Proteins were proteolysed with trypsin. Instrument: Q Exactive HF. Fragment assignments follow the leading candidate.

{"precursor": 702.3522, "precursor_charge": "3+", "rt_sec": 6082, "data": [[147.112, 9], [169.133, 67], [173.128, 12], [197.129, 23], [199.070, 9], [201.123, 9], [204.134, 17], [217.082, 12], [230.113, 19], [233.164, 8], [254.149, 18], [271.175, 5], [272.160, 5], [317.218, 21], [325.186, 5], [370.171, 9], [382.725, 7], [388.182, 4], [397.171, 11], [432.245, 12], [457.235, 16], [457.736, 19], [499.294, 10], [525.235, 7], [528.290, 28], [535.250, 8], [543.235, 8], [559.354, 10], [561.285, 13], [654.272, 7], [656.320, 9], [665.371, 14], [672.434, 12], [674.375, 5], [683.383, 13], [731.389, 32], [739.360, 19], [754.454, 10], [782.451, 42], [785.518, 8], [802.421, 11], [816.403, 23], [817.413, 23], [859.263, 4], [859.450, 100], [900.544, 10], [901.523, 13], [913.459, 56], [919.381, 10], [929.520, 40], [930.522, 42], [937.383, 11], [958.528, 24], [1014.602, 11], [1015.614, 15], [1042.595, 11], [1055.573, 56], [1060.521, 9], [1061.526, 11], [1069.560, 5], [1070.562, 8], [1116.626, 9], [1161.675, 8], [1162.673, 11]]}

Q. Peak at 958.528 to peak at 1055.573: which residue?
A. The two peaks differ by 97.045; this matches proline (P), residue mass 97.053.

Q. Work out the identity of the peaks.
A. y1 147.112, y2 204.134, y3 317.218, y4 432.245, y5 561.285, y6 674.375, y7 731.389, y8 802.421, y9 859.450, y10 958.528, y11 1055.573, y11++ 528.290, b2 230.113, b4 388.182, b5 535.250, b9 937.383, b4-H2O 370.171, b9-H2O 919.381, int PVG 254.149, int PVGA 325.186

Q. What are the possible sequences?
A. TQSAFSEEGLPVGAGLEDLGK (0.99)
Apparently also in the isolation window: RTVAAPSVFIFPPSDEQLK/3 at m/z 701.38, with b5 499.294, b7 683.383, b8 782.451, y7 816.403, y8 913.459, b9 929.520, b10 1042.595, y9 1060.521